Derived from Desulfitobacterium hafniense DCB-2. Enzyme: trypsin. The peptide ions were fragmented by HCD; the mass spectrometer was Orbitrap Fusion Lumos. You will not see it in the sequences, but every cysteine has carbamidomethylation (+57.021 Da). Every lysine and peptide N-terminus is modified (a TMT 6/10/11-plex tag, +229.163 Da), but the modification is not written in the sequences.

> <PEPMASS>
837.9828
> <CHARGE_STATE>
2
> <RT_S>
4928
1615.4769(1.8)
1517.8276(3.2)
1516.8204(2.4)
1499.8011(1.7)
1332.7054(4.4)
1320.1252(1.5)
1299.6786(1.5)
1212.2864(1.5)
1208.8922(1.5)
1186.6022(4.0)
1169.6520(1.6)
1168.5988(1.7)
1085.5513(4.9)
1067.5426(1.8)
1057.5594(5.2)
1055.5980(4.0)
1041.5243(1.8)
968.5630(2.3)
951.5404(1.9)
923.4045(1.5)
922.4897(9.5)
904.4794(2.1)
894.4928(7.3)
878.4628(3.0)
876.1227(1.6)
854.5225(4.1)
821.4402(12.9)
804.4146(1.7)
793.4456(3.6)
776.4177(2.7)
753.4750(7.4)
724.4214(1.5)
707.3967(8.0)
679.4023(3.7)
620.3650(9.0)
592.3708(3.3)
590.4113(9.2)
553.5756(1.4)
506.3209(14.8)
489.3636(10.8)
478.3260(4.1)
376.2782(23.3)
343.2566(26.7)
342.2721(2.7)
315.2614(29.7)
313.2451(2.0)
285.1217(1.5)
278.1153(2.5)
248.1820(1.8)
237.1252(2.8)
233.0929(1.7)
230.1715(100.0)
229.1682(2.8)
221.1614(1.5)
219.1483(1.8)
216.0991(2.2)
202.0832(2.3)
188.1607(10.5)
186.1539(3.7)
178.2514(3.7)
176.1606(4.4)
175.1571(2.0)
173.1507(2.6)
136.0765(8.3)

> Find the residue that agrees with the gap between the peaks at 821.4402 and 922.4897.
The spacing of 101.0495 matches threonine (T), whose residue mass is 101.0477.

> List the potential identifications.
1) IYNSNTYTLK	99%

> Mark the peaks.
376.2782  y1
489.3636  y2
590.4113  y3
753.4750  y4
854.5225  y5
968.5630  y6
1055.5980  y7
1169.6520  y8
1332.7054  y9
343.2566  b1
506.3209  b2
620.3650  b3
707.3967  b4
821.4402  b5
922.4897  b6
1085.5513  b7
1186.6022  b8
1299.6786  b9
951.5404  y6-NH3
804.4146  b5-NH3
904.4794  b6-H2O
1067.5426  b7-H2O
1168.5988  b8-H2O
315.2614  a1
478.3260  a2
592.3708  a3
679.4023  a4
793.4456  a5
894.4928  a6
1057.5594  a7
202.0832  NS internal
216.0991  NT internal
278.1153  YN internal
136.0765  imm. Y
230.1715  tag ion

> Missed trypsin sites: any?
None were missed.